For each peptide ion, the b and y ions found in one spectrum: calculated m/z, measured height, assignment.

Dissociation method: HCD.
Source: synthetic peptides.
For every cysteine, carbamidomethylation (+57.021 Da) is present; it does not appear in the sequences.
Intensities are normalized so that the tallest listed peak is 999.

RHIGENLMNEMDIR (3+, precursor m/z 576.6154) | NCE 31
175.119 180 y1
204.129 37 b3^2
232.640 34 b4^2
288.203 555 y2
294.167 44 b2
297.161 52 b5^2
354.183 721 b6^2
403.230 67 y3
407.251 44 b3
410.725 418 b7^2
533.267 47 b9^2
534.270 211 y4
593.315 69 b5
663.308 222 b11^2
663.313 222 y5
707.358 778 b6
777.356 999 y6
777.364 999 b13^2
820.442 348 b7
908.396 426 y7
951.483 183 b8

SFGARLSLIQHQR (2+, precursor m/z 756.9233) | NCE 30
175.119 999 y1
235.108 185 b2
292.129 227 b3
303.178 269 y2
363.166 158 b4
440.236 368 y3
519.267 200 b5
568.295 325 y4
605.838 190 b11^2
632.352 141 b6
669.867 414 b12^2
681.379 310 y5
713.407 180 y12^2
832.468 190 b8
881.495 557 y7
945.552 315 b9
994.579 354 y8
1073.610 606 b10
1210.669 306 b11
1338.728 422 b12

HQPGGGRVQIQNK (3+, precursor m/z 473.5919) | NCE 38
147.113 338 y1
261.156 363 y2
266.125 999 b2
389.214 39 y3
459.239 53 b9^2
528.799 111 y10^2
577.325 416 y11^2
999.569 60 y9
1056.591 187 y10

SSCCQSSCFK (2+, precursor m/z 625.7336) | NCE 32
147.113 780 y1
294.181 259 y2
538.702 869 y8^2
541.244 437 y4
628.276 813 y5
756.334 500 y6
916.365 999 y7
1076.396 359 y8

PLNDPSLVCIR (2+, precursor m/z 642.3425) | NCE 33
175.119 64 y1
211.144 356 b2
288.203 15 y2
325.187 202 b3
422.739 92 y7^2
440.214 524 b4
448.234 103 y3
480.253 17 y8^2
537.267 23 b5
537.274 23 y9^2
547.302 99 y4
593.816 24 y10^2
624.299 27 b6
660.386 43 y5
737.383 23 b7
747.418 75 y6
836.451 23 b8
844.471 999 y7
959.498 167 y8
1073.541 384 y9
1186.625 81 y10

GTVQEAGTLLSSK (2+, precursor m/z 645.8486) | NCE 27
147.113 52 y1
159.076 99 b2
234.145 116 y2
258.145 93 b3
321.177 418 y3
386.203 113 b4
388.729 14 y8^2
434.261 196 y4
515.246 132 b5
517.280 266 y10^2
547.345 134 y5
566.814 205 y11^2
586.283 91 b6
617.338 10 y12^2
643.305 13 b7
648.393 123 y6
705.414 781 y7
744.352 12 b8
776.451 891 y8
857.436 22 b9
905.494 999 y9
970.520 24 b10
1033.552 510 y10
1057.552 7 b11
1132.621 68 y11

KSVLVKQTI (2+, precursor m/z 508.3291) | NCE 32
132.102 280 y1
216.134 254 b2
233.150 732 y2
315.203 234 b3
328.229 13 b6^2
361.208 173 y3
392.258 105 b7^2
428.287 293 b4
442.782 270 b8^2
489.303 999 y4
527.355 745 b5
588.372 480 y5
701.456 390 y6
783.509 325 b7
800.524 259 y7
884.556 74 b8
887.556 424 y8

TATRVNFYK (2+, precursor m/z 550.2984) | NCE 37
147.113 652 y1
173.092 232 b2
310.176 288 y2
322.180 137 b6^2
395.714 54 b7^2
430.241 132 b4
457.245 50 y3
499.775 24 y8^2
529.309 70 b5
571.287 44 y4
643.352 999 b6
670.356 24 y5
790.421 958 b7
826.457 17 y6
927.505 153 y7
953.484 255 b8
998.542 61 y8

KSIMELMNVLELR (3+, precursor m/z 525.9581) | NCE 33
175.119 208 y1
216.134 13 b2
265.668 37 y4^2
288.203 452 y2
295.154 10 b5^2
315.203 12 y5^2
329.218 39 b3
351.696 5 b6^2
417.246 545 y3
460.259 66 b4
474.238 7 b8^2
523.772 14 b9^2
530.330 999 y4
589.301 221 b5
629.398 247 y5
702.385 424 b6
743.441 426 y6
833.426 144 b7
874.482 59 y7
947.469 139 b8
987.566 6 y8
1046.537 31 b9

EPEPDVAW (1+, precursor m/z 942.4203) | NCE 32
205.097 214 y1
227.103 369 b2
276.134 275 y2
356.145 172 b3
568.225 132 b5
587.282 999 y5
667.293 267 b6
738.330 218 b7

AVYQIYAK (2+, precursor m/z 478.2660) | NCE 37
147.113 442 y1
171.113 433 b2
218.150 701 y2
311.682 3 y5^2
334.176 27 b3
381.213 999 y3
393.213 11 y6^2
462.235 9 b4
494.297 494 y4
575.319 4 b5
622.356 153 y5
738.382 2 b6
785.419 285 y6
884.488 11 y7

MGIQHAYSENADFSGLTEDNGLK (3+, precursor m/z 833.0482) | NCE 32
147.113 197 y1
189.069 45 b2
431.261 386 y4
444.705 62 b8^2
509.227 91 b9^2
546.288 194 y5
566.248 250 b10^2
567.271 212 b5
601.767 114 b11^2
638.308 323 b6
659.280 361 b12^2
675.331 303 y6
776.378 985 y7
801.371 369 b7
888.403 85 b8
889.463 190 y8
946.484 828 y9
1017.446 265 b9
1033.516 999 y10
1131.489 112 b10
1180.584 330 y11
1295.611 191 y12
1317.553 299 b12

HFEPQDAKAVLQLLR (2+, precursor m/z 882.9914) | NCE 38
175.119 221 y1
285.135 999 b2
288.203 46 y2
401.287 49 y3
414.177 236 b3
506.337 23 y9^2
529.346 90 y4
563.851 18 y10^2
627.880 16 y11^2
639.289 24 b5
642.430 138 y5
676.406 136 y12^2
741.498 157 y6
754.315 34 b6
812.535 313 y7
940.630 166 y8
1011.667 501 y9
1126.694 225 y10
1254.753 85 y11
1351.806 894 y12
1480.848 216 y13
1627.917 76 y14